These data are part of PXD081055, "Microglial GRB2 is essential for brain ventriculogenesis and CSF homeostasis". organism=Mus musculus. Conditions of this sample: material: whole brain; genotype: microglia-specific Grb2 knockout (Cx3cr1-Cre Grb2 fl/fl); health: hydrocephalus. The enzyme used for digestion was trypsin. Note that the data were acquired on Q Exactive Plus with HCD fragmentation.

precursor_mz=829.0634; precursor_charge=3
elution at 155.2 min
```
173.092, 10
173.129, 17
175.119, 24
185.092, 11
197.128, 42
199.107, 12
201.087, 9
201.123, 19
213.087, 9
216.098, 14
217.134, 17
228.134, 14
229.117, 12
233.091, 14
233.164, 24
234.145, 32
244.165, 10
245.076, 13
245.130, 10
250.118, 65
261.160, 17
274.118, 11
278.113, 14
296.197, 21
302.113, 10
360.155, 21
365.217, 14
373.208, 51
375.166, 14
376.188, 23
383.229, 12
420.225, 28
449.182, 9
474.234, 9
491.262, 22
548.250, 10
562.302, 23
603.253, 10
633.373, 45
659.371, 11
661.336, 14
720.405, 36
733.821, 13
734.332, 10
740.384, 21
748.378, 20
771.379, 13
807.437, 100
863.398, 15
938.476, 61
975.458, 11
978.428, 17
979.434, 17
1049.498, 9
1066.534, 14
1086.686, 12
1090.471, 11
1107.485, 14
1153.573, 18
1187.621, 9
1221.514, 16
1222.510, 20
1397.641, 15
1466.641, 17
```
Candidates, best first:
#1 IFDWVEANLDESQMSSPTFLR | firm
PTMs: none; Theoretical neutral mass: 2484.1631 Da; Backbone bonds with an ion: 12 of 20; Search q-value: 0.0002; Protein: Eukaryotic translation initiation factor 4 gamma 3 (Eif4g3, Q80XI3); Organism: Mus musculus; Measured neutral mass: 2484.168 Da
Assignments:
```
173.092, 10 unknown
173.129, 17 unknown
175.119, 24 y_1
185.092, 11 unknown
197.128, 42 unknown
199.107, 12 unknown
201.087, 9 unknown
201.123, 19 unknown
213.087, 9 unknown
216.098, 14 unknown
217.134, 17 unknown
228.134, 14 unknown
229.117, 12 unknown
233.091, 14 unknown
233.164, 24 a_2
234.145, 32 unknown
244.165, 10 unknown
245.076, 13 unknown
245.130, 10 unknown
250.118, 65 unknown
261.160, 17 b_2
274.118, 11 unknown
278.113, 14 unknown
296.197, 21 unknown
302.113, 10 unknown
360.155, 21 unknown
365.217, 14 unknown
373.208, 51 unknown
375.166, 14 unknown
376.188, 23 b_3
383.229, 12 unknown
420.225, 28 unknown
449.182, 9 internal-FDW
474.234, 9 unknown
491.262, 22 unknown
548.250, 10 internal-FDWV
562.302, 23 unknown
603.253, 10 unknown
633.373, 45 y_5
659.371, 11 unknown
661.336, 14 b_5
720.405, 36 y_6
733.821, 13 unknown
734.332, 10 unknown
740.384, 21 unknown
748.378, 20 unknown
771.379, 13 unknown
807.437, 100 y_7
863.398, 15 unknown
938.476, 61 y_8
975.458, 11 b_8
978.428, 17 unknown
979.434, 17 unknown
1049.498, 9 unknown
1066.534, 14 y_9
1086.686, 12 unknown
1090.471, 11 unknown
1107.485, 14 unknown
1153.573, 18 y_10
1187.621, 9 unknown
1221.514, 16 unknown
1222.510, 20 unknown
1397.641, 15 y_12
1466.641, 17 unknown
```